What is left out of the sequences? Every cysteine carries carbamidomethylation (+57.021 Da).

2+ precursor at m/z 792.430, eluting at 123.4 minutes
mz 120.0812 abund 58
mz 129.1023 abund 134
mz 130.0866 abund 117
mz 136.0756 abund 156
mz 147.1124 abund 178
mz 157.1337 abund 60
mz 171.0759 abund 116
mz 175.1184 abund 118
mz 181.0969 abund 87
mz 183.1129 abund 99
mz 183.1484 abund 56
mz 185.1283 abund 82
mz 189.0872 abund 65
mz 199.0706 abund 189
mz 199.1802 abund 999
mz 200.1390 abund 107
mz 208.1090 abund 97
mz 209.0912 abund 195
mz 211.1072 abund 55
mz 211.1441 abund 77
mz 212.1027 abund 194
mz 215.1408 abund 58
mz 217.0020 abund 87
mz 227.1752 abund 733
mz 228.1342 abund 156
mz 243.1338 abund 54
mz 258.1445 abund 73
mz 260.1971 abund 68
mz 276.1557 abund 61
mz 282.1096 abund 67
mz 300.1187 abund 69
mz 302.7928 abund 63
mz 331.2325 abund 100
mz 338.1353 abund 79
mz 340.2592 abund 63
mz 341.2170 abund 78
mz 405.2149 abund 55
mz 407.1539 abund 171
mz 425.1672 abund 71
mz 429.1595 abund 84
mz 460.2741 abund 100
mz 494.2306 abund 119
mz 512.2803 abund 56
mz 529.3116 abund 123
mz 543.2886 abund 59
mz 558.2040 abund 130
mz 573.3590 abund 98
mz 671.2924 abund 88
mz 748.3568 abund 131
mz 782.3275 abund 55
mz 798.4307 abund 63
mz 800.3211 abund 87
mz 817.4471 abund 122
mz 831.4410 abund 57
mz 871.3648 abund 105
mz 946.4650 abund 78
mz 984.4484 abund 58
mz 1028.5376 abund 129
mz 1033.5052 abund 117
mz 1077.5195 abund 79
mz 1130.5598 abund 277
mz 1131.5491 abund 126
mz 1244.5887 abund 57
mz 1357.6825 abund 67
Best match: IIINPSDEELEALK
ID confidence: 0.99
Formula: C70H118N16O25
Theoretical neutral mass: 1582.8454 Da
Intensity explained: 47%
Cleavages seen: 11 of 13
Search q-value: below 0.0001
Measured neutral mass: 1582.845 Da
Order not fixed by the main ion series: none
What each peak is:
mz,ion
147.1124,y1
260.1971,y2
331.2325,y3
460.2741,y4
573.3590,y5
831.4410,y7
946.4650,y8
1033.5052,y9
1130.5598,y10
1244.5887,y11
1357.6825,y12
227.1752,b2
340.2592,b3
129.1023,y1-H2O
130.0866,y1-NH3
199.1802,a2
282.1096,int. PSD-H2O
300.1187,int. PSD
341.2170,int. IIN
429.1595,int. PSDE
558.2040,int. PSDEE

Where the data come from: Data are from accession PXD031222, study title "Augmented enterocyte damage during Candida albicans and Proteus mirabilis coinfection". The study's record names Candida albicans and Proteus mirabilis HI4320. The sample: strain: HI4320; medium: KBM cell culture medium; treatment: none (unconditioned medium); time: 5 h. The digesting enzyme was trypsin. Spectrometer: Q Exactive HF.